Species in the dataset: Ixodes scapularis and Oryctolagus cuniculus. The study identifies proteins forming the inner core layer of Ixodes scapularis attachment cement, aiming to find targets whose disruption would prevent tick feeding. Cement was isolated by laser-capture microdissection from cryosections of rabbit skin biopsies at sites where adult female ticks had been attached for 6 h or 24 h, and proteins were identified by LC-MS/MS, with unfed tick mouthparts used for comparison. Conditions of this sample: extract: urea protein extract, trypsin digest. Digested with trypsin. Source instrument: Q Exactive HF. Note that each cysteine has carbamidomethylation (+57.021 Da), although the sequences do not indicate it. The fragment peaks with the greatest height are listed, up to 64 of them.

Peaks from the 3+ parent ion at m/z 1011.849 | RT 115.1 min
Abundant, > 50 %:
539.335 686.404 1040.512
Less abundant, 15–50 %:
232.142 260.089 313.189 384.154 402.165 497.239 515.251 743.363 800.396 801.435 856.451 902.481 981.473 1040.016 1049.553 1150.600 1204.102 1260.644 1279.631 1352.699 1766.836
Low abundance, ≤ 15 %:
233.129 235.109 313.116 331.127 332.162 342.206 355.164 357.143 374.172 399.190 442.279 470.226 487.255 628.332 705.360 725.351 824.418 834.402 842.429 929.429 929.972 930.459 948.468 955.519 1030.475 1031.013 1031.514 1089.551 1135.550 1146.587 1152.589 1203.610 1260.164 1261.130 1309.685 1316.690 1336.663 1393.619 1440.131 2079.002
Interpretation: SGDAAIIDLVPSKPMCVETFTDFPPLGR
Assignment confidence: 99%
Precursor neutral mass: 3032.525 Da; Order taken from the database: S1-D3, P11-K13, P14-V17, P25-L26, G27-R28
Annotated peaks: 232.14: y(2), 442.28: y(4), 539.34: y(5), 686.40: y(6), 801.44: y(7), 902.48: y(8), 1049.55: y(9), 1150.60: y(10), 1279.63: y(11), 1766.84: y(15), 2079.00: y(18), 1040.02: y(18)(2+), 1089.55: y(19)(2+), 1203.61: y(21)(2+), 1316.69: y(23)(2+), 260.09: b(3), 331.13: b(4), 402.17: b(5), 515.25: b(6), 628.33: b(7), 743.36: b(8), 856.45: b(9), 955.52: b(10), 1031.01: y(18)-H2O(2+), 313.12: b(4)-H2O, 384.15: b(5)-H2O, 497.24: b(6)-H2O, 725.35: b(8)-H2O, 374.17: a(5), 487.26: a(6), 313.19: internal PSK, 342.21: internal IID, 1031.51: y(18)-H2O(2+) 13C, 1040.51: y(18)(2+) 13C, 1204.10: y(21)(2+) 13C